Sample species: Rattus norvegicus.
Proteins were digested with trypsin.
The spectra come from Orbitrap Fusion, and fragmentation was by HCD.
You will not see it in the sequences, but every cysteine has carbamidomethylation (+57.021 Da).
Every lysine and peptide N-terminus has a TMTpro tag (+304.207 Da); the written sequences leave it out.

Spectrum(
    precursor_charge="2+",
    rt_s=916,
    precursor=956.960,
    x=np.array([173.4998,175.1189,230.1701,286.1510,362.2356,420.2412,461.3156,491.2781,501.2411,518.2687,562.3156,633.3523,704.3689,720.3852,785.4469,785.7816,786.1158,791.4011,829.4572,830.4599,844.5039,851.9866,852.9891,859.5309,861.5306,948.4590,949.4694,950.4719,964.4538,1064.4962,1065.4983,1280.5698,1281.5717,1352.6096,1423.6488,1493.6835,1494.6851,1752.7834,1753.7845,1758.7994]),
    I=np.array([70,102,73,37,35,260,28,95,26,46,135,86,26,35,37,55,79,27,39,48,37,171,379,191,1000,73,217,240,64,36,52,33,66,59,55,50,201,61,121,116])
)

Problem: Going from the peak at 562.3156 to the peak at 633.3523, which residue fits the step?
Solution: The gap comes to 71.0367. The residue that fits is alanine (A), residue mass 71.0371.

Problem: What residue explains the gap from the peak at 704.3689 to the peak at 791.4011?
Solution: The match is serine (S): gap 87.0322, residue mass 87.0320.

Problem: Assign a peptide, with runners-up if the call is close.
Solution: DAAASEDSASSVSQQR 99%

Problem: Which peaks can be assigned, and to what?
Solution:
b1: 420.24
y9 13C: 950.47
y9: 949.47
b3: 562.32
y1: 175.12
b2: 491.28
b4: 633.35
b7: 964.45
y15: 1493.68
y4: 518.27
y2-17: 286.15
y10: 1064.50
b5: 720.39
y12: 1280.57
y7: 791.40
y4-17: 501.24
y6: 704.37

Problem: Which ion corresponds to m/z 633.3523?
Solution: m/z 633.3523, ion b4, the first 4 residues (DAAA), charge 1+.

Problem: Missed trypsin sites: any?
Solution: No missed sites.

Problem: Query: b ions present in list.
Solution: b1, b2, b3, b4, b5 and b7.